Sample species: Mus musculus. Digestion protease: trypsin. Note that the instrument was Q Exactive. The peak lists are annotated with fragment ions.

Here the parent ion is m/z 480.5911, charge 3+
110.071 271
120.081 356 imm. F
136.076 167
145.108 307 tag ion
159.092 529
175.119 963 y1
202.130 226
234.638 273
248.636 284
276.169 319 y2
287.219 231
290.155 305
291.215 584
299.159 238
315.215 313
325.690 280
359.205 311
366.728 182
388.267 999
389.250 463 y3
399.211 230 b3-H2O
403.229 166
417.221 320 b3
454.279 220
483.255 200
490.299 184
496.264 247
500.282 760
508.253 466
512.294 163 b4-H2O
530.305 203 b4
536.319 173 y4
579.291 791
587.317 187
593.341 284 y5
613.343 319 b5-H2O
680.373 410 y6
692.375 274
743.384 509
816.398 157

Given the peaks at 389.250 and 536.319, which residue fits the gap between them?
Spacing 147.069 -> phenylalanine (F), residue mass 147.068.

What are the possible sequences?
#1 (itraq4)-QGSLTESGFLTR: almost certain

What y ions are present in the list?
y1, y2, y3, y4, y5 and y6.

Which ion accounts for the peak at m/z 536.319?
What appears at m/z 536.319 is y4, namely the last 4 residues (FLTR), charge 1+.

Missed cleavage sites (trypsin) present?
No site was missed.